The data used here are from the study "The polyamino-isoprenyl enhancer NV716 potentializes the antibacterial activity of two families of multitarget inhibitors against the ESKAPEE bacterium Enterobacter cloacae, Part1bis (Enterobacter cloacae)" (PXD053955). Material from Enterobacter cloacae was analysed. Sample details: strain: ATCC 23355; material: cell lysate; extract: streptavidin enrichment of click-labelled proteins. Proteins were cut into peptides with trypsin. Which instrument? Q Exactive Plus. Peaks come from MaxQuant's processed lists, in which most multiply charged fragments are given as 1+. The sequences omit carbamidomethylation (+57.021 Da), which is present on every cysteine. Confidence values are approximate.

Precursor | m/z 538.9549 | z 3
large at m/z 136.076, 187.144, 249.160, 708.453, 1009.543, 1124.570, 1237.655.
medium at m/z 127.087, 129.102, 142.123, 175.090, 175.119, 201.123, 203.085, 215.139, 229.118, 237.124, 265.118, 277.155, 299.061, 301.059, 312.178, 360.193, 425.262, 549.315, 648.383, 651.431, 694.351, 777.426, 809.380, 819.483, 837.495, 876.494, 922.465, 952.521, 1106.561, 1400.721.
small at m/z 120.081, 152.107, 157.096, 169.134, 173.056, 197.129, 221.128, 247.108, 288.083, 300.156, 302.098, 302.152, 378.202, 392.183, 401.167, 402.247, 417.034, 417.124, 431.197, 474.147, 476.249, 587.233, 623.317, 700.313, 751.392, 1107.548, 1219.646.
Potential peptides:
1. ITYIDGDEGILLHR (almost certain, 99%)
Precursor mass error: +1.0 ppm | Share of listed intensity explained: 77% | Bonds covered: 12 of 13 | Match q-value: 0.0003 | Order not shown by the fragments: none
Peak labels: 136.076 -> immonium Y, 173.056 -> int DG, 175.119 -> y1, 187.144 -> a2, 197.129 -> b2-18, 201.123 -> int ID-28, 215.139 -> b2, 229.118 -> int ID, 237.124 -> int TY-28, 247.108 -> int TY-18, 249.160 -> int YI-28, 265.118 -> int TY, 277.155 -> int YI, 288.083 -> int DGD, 300.156 -> int EGI, 302.098 -> int GDE, 312.178 -> y2, 360.193 -> b3-18, 378.202 -> b3, 392.183 -> int YID, 401.167 -> int IDGD, 417.124 -> int DGDE, 425.262 -> y3, 651.431 -> y5, 708.453 -> y6, 751.392 -> y13^2, 819.483 -> y7-18, 837.495 -> y7, 952.521 -> y8, 1009.543 -> y9, 1106.561 -> y10-18, 1107.548 -> y10-17, 1124.570 -> y10, 1219.646 -> y11-18, 1237.655 -> y11, 1400.721 -> y12